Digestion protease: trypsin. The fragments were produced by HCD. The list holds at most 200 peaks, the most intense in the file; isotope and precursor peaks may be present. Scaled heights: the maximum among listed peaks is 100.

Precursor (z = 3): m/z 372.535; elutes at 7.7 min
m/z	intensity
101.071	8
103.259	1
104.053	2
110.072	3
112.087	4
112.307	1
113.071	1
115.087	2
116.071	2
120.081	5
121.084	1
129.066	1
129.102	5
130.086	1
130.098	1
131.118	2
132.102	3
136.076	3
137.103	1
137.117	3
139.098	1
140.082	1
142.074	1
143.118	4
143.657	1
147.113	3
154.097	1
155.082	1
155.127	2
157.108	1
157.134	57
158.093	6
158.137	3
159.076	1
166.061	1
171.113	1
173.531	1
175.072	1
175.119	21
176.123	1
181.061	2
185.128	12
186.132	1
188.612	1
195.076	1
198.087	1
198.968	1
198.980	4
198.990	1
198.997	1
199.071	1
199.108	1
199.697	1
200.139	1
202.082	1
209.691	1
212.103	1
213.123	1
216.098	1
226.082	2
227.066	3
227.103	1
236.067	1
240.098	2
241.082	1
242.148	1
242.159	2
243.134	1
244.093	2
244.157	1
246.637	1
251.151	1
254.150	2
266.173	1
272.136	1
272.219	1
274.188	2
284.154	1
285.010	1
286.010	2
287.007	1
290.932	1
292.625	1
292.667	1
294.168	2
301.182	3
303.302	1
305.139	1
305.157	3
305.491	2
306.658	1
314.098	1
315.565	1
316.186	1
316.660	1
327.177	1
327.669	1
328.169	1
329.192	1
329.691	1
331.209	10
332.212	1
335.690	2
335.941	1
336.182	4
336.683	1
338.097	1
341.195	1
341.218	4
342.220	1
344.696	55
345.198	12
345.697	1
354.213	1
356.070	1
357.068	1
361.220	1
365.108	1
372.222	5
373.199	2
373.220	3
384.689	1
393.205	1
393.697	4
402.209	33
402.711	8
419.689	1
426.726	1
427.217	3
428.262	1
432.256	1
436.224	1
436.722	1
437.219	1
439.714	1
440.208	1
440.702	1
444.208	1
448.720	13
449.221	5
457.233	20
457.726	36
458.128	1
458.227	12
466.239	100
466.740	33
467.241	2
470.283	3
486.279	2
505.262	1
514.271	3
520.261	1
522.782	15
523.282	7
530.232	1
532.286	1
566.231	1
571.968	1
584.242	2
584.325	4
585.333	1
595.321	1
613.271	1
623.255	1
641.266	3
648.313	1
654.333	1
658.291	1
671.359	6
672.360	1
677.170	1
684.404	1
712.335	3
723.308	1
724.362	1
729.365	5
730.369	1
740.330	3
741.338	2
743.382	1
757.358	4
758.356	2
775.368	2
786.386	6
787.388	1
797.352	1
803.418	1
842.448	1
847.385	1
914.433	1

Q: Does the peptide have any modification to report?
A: No, there is none to report.

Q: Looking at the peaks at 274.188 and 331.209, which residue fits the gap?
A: The gap comes to 57.021. The residue that fits is glycine (G), residue mass 57.021.

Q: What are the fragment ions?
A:
101.071 immonium Q
112.087 immonium R-NH3
157.108 y1-H2O
157.134 a2
158.093 y1-NH3
158.137 a2 iso1
175.119 y1
176.123 y1 iso1
185.128 b2
186.132 b2 iso1
202.082 int. SN
216.098 int. QD-CO
242.148 int. LQ
244.093 int. QD
244.157 y4++
274.188 y2
292.667 y5-NH3++
301.182 y5++
331.209 y3
332.212 y3 iso1
335.690 y6-H2O++
336.182 y6-NH3++
336.683 y6-NH3++ iso1
344.696 y6++
345.198 y6++ iso1
345.697 y6++ iso2
384.689 b7-NH3++
393.697 y7-NH3++
402.209 y7++
402.711 y7++ iso1
444.208 int. LQDS
457.233 y8-H2O++
457.726 y8-NH3++
458.227 y8-NH3++ iso1
466.239 y8++
466.740 y8++ iso1
467.241 y8++ iso2
470.283 y4-NH3
514.271 y9-NH3++
522.782 y9++
523.282 y9++ iso1
584.325 y5-NH3
585.333 y5-NH3 iso1
671.359 y6-NH3
672.360 y6-NH3 iso1
786.386 y7-NH3
787.388 y7-NH3 iso1
803.418 y7

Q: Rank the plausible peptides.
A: ALQDSNRGVR
Reliability: 0.99
Lower-ranked matches: none close

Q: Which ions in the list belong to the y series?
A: y1, y2, y3, y4, y5, y6, y7, y8 and y9.

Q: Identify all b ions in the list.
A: b2.